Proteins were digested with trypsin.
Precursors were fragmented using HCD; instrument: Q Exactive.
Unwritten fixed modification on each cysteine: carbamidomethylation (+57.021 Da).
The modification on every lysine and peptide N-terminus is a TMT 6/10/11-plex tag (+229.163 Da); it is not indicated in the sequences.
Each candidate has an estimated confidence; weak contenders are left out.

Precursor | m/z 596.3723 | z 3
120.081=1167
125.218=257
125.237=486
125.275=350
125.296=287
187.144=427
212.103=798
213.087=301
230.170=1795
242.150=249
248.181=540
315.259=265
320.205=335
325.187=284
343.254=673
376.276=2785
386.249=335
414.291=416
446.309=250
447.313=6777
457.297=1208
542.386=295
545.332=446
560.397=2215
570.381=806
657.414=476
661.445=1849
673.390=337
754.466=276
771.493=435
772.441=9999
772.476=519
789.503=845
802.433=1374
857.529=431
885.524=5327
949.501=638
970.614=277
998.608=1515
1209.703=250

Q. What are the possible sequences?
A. INLSDLIQTIAK
Match confidence: very high, 99%
Other contenders: -

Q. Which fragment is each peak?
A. 230.170 [whole tag]; 242.150 [internal IQ]; 315.259 [a1]; 343.254 [b1]; 376.276 [y1]; 386.249 [y5-H2O(2+)]; 447.313 [y2]; 457.297 [b2]; 542.386 [a3]; 560.397 [y3]; 570.381 [b3]; 657.414 [b4]; 661.445 [y4]; 771.493 [y5-H2O]; 772.441 [b5]; 772.476 [y5-NH3]; 789.503 [y5]; 857.529 [a6]; 885.524 [b6]; 970.614 [a7]; 998.608 [b7]; 1209.703 [b9-H2O]

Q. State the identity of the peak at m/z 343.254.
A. m/z 343.254 is b1: the first residue (I), charge 1+.

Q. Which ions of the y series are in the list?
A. y1, y2, y3, y4 and y5.